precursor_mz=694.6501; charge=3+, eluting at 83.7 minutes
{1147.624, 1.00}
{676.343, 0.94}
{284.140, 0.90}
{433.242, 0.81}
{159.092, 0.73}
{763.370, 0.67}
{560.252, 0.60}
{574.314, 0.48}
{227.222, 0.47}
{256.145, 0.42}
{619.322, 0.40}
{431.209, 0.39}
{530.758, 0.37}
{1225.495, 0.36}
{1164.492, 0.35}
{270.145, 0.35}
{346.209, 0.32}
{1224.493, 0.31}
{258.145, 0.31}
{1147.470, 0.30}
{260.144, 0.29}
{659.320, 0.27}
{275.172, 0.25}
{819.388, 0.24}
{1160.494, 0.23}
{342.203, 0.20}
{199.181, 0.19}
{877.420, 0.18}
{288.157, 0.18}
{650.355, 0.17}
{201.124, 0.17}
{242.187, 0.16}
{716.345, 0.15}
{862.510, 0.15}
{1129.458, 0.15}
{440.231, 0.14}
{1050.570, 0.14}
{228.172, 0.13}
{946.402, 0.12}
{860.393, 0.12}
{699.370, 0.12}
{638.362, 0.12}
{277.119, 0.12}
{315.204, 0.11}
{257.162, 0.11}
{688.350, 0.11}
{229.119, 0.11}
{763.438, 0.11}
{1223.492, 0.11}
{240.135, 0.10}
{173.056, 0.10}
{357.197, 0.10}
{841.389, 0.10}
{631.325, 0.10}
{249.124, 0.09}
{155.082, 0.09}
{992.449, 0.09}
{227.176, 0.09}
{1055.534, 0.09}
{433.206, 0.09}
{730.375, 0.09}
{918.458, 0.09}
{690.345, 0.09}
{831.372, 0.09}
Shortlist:
1) MKPWFEVGDDNSGWSAQK: confident
Mods: none
Mass error: -1.3 ppm
Matched intensity: 48%
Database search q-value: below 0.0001
Source protein: General vesicular transport factor p115 (uso1, Q7ZW40)
Precursor neutral mass: 2080.928 Da
Order not shown by the fragments: M1-K2, W4-F5, G8-D9, Q17-K18
Interpreted peaks: 159.092: Imm-W, 257.162: y2-H2O, 258.145: y2-NH3, 260.144: b2, 275.172: y2, 346.209: y3, 357.197: b3, 431.209: int(PWF), 433.206: int(FEVG), 433.242: y4, 560.252: int(PWFE), 619.322: y5, 659.320: y6-NH3, 676.343: y6, 690.345: b5, 716.345: int(PWFEVG), 763.370: y7, 819.388: b6, 860.393: y8-NH3, 877.420: y8, 918.458: b7, 992.449: y9, 1147.470: y11-NH3, 1164.492: y11

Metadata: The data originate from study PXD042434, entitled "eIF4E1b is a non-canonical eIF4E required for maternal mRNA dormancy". Species sampled: Danio rerio. The digest was prepared with trypsin. How were the ions fragmented? By HCD.